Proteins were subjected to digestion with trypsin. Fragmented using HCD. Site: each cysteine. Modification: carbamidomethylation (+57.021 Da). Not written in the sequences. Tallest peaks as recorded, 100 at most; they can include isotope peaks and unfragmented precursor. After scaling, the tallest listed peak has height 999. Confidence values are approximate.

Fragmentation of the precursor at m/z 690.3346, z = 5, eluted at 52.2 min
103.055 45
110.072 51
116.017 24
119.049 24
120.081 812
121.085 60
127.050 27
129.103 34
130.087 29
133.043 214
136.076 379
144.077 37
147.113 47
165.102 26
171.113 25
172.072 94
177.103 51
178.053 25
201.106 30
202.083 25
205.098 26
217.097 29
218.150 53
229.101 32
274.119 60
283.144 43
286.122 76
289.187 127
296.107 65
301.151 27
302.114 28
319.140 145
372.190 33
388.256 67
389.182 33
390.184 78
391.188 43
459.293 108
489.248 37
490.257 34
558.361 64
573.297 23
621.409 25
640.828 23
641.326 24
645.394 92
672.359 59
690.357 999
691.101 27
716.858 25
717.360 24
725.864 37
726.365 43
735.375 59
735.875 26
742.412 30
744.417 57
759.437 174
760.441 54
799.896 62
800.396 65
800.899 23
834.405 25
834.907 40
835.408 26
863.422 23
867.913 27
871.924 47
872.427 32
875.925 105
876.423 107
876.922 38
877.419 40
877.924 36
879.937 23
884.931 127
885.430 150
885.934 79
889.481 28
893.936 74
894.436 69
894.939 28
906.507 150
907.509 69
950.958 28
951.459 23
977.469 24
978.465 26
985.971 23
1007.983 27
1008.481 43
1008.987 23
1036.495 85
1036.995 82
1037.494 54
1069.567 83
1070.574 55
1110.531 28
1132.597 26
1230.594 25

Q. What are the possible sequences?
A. NGFAVVRPPGHHAEESTPMGFCYFNSVAVAAK (almost certain)

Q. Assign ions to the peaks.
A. 110.072: Imm-H, 120.081: Imm-F, 121.085: Imm-F+i, 129.103: y1-18, 130.087: y1-17, 133.043: Imm-C(cam), 136.076: Imm-Y, 144.077: a2, 147.113: y1, 171.113: internal-AV, 172.072: b2, 177.103: internal-GF-28, 201.106: internal-PM-28, 202.083: internal-NS, 205.098: internal-GF, 218.150: y2, 229.101: internal-PM, 286.122: internal-PMG, 289.187: y3, 301.151: internal-NSV, 302.114: b3-17, 319.140: b3, 372.190: internal-NSVA, 388.256: y4, 459.293: y5, 489.248: b5, 558.361: y6, 645.394: y7, 726.365: b14-18(2+), 735.375: b14(2+), 735.875: b14(2+)+i, 742.412: y8-17, 744.417: b7, 759.437: y8, 760.441: y8+i, 799.896: b15(2+), 800.396: b15(2+)+i, 800.899: b15(2+)+2i, 834.405: b16-18(2+), 834.907: b16-18(2+)+i, 835.408: b16-18(2+)+2i, 884.931: b17-18(2+), 885.430: b17-18(2+)+i, 885.934: b17-18(2+)+2i, 889.481: y9-17, 893.936: b17(2+), 894.436: b17(2+)+i, 894.939: b17(2+)+2i, 906.507: y9, 907.509: y9+i, 1007.983: b19(2+), 1008.481: b19(2+)+i, 1008.987: b19(2+)+2i, 1036.495: b20(2+), 1036.995: b20(2+)+i, 1037.494: b20(2+)+2i, 1069.567: y10, 1070.574: y10+i, 1132.597: b11